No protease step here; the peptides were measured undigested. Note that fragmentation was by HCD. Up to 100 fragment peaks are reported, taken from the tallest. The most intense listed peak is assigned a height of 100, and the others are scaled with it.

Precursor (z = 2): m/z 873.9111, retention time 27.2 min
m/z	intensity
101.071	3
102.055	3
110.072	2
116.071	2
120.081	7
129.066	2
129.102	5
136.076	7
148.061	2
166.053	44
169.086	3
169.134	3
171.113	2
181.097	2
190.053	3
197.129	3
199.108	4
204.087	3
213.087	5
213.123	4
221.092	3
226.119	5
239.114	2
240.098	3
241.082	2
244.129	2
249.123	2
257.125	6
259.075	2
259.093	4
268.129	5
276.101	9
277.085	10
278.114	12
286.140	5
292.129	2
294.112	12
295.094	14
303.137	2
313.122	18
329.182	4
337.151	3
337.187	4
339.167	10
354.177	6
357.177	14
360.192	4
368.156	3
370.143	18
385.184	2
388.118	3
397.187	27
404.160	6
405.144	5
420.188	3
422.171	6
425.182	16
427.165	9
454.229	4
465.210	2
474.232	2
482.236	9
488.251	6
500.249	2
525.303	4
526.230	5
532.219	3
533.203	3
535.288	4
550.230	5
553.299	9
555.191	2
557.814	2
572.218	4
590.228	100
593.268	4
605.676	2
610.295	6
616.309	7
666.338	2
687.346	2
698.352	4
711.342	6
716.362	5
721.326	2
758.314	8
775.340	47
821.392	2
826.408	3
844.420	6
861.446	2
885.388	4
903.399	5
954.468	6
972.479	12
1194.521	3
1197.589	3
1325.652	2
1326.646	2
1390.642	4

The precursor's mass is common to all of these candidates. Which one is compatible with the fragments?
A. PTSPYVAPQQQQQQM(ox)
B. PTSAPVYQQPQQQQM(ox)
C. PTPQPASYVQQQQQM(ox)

Option B: PTSAPVYQQPQQQQM(ox).

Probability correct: 99%
Fragment matches: y1 166.053 | y2 294.112 | y3 422.171 | y4 550.230 | y6 775.340 | y7 903.399 | y9 1194.521 | y11 1390.642 | b2 199.108 | b3 286.140 | b4 357.177 | b5 454.229 | b6 553.299 | b7 716.362 | b8 844.420 | b9 972.479 | b11 1197.589 | b12 1325.652 | y1-CH4SO 102.055 | y2-H2O 276.101 | y2-NH3 277.085 | y3-H2O 404.160 | y3-NH3 405.144 | y4-H2O 532.219 | y4-NH3 533.203 | y6-CH4SO 711.342 | y6-NH3 758.314 | y11-CH4SO 1326.646 | b2-H2O 181.097 | b3-H2O 268.129 | b4-H2O 339.167 | b6-H2O 535.288 | b7-H2O 698.352 | b8-H2O 826.408 | b9-H2O 954.468 | a2 171.113 | a4 329.182 | a6 525.303 | internal QQP 354.177 | internal PVY 360.192 | internal QQQ 385.184 | internal YQQ 420.188 | internal QQPQ 482.236 | internal PVYQ 488.251 | internal PQQQQ 610.295 | internal PVYQQ 616.309 | imm. Q 101.071 | imm. Y 136.076